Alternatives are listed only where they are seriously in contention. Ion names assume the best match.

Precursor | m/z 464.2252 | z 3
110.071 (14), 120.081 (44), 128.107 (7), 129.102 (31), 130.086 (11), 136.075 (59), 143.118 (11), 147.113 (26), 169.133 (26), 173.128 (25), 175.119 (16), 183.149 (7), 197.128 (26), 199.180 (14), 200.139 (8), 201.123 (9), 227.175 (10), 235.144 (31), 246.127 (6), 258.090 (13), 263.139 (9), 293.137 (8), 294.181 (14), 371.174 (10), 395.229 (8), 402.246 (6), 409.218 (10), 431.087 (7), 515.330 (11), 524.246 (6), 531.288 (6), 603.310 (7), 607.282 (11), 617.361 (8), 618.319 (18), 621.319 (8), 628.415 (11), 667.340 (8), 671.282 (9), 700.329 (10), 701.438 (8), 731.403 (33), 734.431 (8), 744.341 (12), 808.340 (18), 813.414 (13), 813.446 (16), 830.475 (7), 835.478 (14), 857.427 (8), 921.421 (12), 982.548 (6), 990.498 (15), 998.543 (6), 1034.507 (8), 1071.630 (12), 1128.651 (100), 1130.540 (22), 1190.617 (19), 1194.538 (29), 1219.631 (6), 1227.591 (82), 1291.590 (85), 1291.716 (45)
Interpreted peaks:
m/z 175.119: y1
m/z 409.218: y3
m/z 524.246: y4
m/z 671.282: y5
m/z 808.340: y6
m/z 921.421: y7
m/z 1034.507: y8
m/z 1194.538: y9
m/z 1291.590: y10
m/z 197.128: b2
m/z 607.282: y5-CH4SO
m/z 744.341: y6-CH4SO
m/z 857.427: y7-CH4SO
m/z 1130.540: y9-CH4SO
m/z 1227.591: y10-CH4SO
m/z 169.133: a2
m/z 371.174: int PC(cam)I
m/z 621.319: int PC(cam)ILH
m/z 110.071: Imm-H
m/z 120.081: Imm-F
Shortlist: {"VPC(cam)ILHM(ox)DSFR": "secure"}
PTMs: carbamidomethylation on C3 and oxidation on M7; Calculated monoisotopic mass: 1389.6533 Da; Error: +0.3 ppm; Bond coverage: 9 of 10; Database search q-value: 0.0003

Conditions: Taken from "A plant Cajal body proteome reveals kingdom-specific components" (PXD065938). Sample species: Nicotiana benthamiana. Digestion of the proteins employed trypsin. Multiply charged fragments may be listed at their singly charged m/z, since the data were charge-deconvoluted.